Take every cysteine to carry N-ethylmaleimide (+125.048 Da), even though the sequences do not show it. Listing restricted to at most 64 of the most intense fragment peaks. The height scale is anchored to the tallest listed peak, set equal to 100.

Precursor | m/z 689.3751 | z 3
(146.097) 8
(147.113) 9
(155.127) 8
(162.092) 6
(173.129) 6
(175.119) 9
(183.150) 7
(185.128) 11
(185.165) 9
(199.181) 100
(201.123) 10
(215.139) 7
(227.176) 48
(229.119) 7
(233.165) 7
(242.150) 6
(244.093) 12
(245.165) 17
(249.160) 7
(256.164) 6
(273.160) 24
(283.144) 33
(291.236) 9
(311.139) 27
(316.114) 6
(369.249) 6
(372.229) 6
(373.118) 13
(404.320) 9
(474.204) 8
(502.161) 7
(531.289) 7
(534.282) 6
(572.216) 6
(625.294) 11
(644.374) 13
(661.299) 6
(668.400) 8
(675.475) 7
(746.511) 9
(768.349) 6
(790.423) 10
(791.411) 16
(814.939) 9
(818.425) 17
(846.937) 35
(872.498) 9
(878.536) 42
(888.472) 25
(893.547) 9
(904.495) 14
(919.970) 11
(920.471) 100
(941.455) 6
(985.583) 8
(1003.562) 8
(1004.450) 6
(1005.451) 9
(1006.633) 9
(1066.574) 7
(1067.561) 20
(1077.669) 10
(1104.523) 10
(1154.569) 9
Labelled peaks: 155.127 y1, 291.236 y2, 404.320 y3, 675.475 y6, 746.511 y7, 893.547 y8, 1006.633 y9, 1077.669 y10, 818.425 y15²⁺, 846.937 y16²⁺, 920.471 y17²⁺, 227.176 b2, 814.939 y16-CH4SO²⁺, 888.472 y17-CH4SO²⁺, 199.181 a2, 373.118 internal-GCS, 502.161 internal-GCSE
Candidate: IIFGGGCSEALM[+15.9949]ATAVLK[+8.0142]K[+8.0142]
Match confidence: very high, 99%
Formula: C79[13C]12H152N18[15N]4O27S2
Calculated mass: 2065.0923 Da
Share of listed intensity explained: 46%
Cleavages seen: 11 of 18
Protein match: T-complex protein 1 subunit beta (CCT2, Q9W392)
Organism: Drosophila melanogaster
Precursor neutral mass: 2065.103 Da
Residues the ladder does not order: G5-E9, T14-V16

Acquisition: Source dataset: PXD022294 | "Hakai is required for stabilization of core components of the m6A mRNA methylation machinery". Taxon: Drosophila melanogaster. The sample: strain: S2R+; material: cells; silac mix: Hakai knockdown (heavy) vs lacZ control knockdown (light), forward. The protease here was trypsin. The instrument was Q Exactive Plus, and the fragmentation method was HCD.